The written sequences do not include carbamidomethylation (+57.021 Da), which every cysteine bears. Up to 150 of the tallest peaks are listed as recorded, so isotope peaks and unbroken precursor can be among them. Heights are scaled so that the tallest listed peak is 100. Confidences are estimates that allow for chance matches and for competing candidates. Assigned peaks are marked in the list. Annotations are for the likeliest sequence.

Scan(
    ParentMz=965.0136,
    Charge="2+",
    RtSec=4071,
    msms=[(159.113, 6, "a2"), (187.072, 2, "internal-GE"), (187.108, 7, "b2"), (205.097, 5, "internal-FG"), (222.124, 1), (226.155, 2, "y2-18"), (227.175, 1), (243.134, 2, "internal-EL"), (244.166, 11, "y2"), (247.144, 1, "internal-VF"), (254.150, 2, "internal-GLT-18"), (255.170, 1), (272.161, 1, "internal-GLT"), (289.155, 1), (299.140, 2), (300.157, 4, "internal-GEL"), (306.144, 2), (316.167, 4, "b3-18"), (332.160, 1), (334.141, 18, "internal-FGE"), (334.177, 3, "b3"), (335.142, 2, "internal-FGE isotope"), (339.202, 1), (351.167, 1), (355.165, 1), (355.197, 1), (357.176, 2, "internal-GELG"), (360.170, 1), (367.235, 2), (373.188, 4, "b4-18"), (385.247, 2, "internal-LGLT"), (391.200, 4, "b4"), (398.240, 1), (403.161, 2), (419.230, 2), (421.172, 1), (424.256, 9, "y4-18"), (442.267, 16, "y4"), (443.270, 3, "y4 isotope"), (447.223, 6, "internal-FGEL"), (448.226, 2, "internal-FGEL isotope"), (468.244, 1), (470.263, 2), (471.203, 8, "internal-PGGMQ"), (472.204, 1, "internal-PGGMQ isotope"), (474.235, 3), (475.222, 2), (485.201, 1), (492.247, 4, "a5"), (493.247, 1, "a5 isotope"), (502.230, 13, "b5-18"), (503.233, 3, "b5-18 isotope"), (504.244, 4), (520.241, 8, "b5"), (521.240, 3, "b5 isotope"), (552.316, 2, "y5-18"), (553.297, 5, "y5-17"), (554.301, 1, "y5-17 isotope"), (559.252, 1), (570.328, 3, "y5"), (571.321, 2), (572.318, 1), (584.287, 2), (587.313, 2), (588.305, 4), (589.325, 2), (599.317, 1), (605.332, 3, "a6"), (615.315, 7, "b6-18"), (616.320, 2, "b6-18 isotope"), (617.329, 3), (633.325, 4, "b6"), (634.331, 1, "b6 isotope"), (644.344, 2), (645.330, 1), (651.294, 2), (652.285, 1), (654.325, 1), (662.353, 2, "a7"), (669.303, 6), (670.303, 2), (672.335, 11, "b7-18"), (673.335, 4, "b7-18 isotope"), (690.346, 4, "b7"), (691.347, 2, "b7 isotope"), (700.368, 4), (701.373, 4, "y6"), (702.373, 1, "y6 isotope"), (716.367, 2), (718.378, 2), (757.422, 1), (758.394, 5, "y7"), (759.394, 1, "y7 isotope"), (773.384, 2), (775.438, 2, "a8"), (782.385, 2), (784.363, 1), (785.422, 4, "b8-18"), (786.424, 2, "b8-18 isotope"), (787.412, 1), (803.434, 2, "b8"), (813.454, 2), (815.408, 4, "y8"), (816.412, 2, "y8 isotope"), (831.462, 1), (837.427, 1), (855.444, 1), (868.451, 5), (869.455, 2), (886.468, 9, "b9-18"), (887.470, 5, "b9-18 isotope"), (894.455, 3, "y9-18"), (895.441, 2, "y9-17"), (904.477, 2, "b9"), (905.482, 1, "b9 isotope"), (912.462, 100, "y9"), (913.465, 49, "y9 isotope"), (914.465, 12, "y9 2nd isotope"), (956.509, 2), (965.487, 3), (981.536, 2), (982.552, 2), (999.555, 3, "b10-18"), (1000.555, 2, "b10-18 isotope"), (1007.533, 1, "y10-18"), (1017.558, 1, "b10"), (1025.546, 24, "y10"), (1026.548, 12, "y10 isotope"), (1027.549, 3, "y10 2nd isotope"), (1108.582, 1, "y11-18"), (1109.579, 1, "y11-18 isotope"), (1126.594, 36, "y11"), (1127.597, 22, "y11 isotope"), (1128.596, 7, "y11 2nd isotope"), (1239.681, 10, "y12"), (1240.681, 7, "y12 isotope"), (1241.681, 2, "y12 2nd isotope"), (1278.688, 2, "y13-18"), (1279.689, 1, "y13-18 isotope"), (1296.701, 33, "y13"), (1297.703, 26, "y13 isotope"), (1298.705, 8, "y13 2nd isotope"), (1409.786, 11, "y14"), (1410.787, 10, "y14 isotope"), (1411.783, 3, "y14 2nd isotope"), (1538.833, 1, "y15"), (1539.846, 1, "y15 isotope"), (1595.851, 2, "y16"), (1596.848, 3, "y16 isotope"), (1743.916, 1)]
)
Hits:
1. SVFGELGLTLPGGMQPTPK (prob. 99%)
Modified residues: none | Explained intensity: 86% | Bonds covered: 15 of 18 | Protein match: Ribonuclease R (rnr, A0A6L9JSF0) | Residues: 499-517 | Protein's organism: Photorhabdus laumondii

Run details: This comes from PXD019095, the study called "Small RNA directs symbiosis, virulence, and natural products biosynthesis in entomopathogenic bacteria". The sample is from Photorhabdus laumondii. Protease used: trypsin. The instrument used was Q Exactive.